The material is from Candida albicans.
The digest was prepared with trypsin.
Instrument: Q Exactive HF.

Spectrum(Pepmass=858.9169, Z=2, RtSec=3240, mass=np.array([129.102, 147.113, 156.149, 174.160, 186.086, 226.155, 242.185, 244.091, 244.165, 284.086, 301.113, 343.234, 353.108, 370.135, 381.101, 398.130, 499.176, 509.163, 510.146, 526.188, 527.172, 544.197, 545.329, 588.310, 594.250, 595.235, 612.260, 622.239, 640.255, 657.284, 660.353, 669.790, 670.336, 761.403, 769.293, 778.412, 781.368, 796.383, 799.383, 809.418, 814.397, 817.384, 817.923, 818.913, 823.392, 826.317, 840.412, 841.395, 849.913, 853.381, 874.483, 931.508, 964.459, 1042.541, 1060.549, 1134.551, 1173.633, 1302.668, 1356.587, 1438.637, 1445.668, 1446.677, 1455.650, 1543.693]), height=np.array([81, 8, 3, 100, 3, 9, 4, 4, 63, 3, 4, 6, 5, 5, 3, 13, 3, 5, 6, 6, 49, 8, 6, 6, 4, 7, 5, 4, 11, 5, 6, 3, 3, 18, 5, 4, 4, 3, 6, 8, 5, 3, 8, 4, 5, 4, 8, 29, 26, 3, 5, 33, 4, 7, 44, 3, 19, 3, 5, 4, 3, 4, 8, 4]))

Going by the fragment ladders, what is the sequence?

The precursor has m/z 858.9169 and charge 2+, which gives a neutral mass of 1715.819 Da.

The y series goes from the C-terminus, and its starting value is water plus a proton (19.018):
y1 147.113: +128.095 = K
y2 244.165: +97.052 = P
y3 343.234: +99.069 = V
y5 545.329: +202.095 = a gap that could be A + M, or T + T
y6 660.353: +115.024 = D
y7 761.403: +101.050 = T
y8 874.483: +113.080 = L/I
y9 931.508: +57.025 = G
y10 1060.549: +129.041 = E
y11 1173.633: +113.084 = L/I
y12 1302.668: +129.035 = E
From the last y ion to the intact peptide (MH+): 414.16 = a gap (residues unknown)

The b ions, taken from the N-terminus, build up from a proton (1.007):
b2 186.086: +185.079 = a gap that could be A + N, or G + Q
b3 301.113: +115.027 = D
b5 544.197: +243.084 = a gap that could be D + Q, or E + N, or G + W
b6 657.284: +113.087 = L/I

Between the cleavages of b 301.113 and y 1302.668, by the precursor mass: 114.05 = N

That gives <185.079>DNELEGLTD<202.095>VPK; these steps do not settle the rest. L = Leu or Ile.

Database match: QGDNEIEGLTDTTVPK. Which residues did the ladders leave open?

- QG: calculated 185.080, observed 185.079
- TT: calculated 202.095, observed 202.095
Peptide mass: 1715.821 Da (calculated).

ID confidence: very strong, 99%
Explained peaks:
  129.102 y(1)-H2O
  244.165 y(2)
  527.172 b(5)-NH3
  1060.549 y(10)
  931.508 y(9)
  849.913 prec-H2O^2
  1173.633 y(11)
  761.403 y(7)
  398.130 b(4)-NH3
  640.255 b(6)-NH3
  226.155 y(2)-H2O
  1455.650 b(14)-H2O
  147.113 y(1)
  544.197 b(5)
  1042.541 y(10)-H2O
  545.329 y(5)
  343.234 y(3)
  526.188 b(5)-H2O
  660.353 y(6)
  769.293 b(7)-NH3
  1356.587 b(13)-H2O
  874.483 y(8)
  657.284 b(6)
  301.113 b(3)
  244.091 internal NE
  826.317 b(8)-NH3
  284.086 b(3)-NH3
  1302.668 y(12)
  186.086 b(2)